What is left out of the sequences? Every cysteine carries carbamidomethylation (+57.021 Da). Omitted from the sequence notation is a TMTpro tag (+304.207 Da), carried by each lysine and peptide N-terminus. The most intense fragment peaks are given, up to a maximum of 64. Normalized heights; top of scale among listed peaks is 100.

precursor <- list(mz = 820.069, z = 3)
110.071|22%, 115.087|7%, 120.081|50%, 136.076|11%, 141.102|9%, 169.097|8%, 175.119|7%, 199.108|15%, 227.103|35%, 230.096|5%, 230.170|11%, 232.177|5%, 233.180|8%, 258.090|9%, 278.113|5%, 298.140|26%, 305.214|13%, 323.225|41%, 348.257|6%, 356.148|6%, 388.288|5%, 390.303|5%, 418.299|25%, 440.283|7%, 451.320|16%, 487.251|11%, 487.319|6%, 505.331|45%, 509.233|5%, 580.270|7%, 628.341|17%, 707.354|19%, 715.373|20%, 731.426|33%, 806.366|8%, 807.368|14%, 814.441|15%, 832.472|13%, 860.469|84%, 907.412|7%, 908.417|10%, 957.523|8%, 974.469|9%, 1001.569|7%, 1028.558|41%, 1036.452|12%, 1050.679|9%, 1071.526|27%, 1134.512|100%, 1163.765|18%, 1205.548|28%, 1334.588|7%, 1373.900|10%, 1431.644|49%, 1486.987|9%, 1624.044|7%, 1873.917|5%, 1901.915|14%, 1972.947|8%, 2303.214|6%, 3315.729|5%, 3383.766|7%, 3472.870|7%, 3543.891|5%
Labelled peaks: -
Best hit: none found

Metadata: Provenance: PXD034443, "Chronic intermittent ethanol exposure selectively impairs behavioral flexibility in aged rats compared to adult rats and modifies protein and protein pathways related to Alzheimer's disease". The sample was prepared from Rattus norvegicus. Sample details: material: hippocampus; time: aged (70 weeks old at start); tmt mix: ethanol gavage and water gavage rats; fraction: 5. The peptides come from proteins digested with trypsin. Run on Q Exactive HF.